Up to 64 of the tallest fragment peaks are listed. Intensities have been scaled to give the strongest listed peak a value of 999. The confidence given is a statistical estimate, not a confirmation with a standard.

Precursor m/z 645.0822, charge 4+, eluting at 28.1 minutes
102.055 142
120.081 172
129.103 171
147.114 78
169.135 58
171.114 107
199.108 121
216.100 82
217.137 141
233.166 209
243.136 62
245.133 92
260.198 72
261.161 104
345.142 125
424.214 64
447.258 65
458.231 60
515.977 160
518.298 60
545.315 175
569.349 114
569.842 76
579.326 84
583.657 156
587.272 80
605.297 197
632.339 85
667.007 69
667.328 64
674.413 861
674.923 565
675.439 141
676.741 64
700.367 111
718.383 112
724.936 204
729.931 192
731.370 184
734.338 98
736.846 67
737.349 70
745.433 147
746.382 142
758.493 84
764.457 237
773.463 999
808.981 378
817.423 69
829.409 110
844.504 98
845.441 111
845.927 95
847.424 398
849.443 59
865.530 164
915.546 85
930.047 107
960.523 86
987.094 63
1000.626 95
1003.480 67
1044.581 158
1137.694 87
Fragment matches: 147.11 (y1 +K); 447.26 (y5); 518.30 (y6 +A); 632.34 (y7 +N); 746.38 (y8 +N); 817.42 (y9 +A); 1003.48 (y11 +DA); 731.37 (b13(2+)); 129.10 (y1-H2O); 102.06 (immonium E)
Candidate sequences:
1) SEKTM[+15.9949]QEKLAGELLDAANNAGGSVK	90%
Mods: oxidation on M5
Monoisotopic mass: 2576.2752 Da
Bonds covered: 8 of 24
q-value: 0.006
Neutral mass: 2576.300 Da
Stretches of unproven order: S1-L13, D15-A16, G21-V24
Further peaks fit a co-eluting peptide: IFSQELEIAPTPLHNKGTVLQLK/4 at m/z 644.87, with 260.20 (y2); 261.16 (b2); 605.30 (b5); 718.38 (b6); 847.42 (b7); 1000.63 (y9)

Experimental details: The sample was prepared from Acididesulfobacillus acetoxydans. Recorded for this sample: strain: DSM 29876; material: cells; medium: anoxic basal medium with glycerol and yeast extract; time: mid-exponential phase; treatment: sulfate as electron acceptor (20 mM sulfate). Digestion of the proteins employed trypsin. Fragmentation: HCD; instrument: Orbitrap Exploris 480.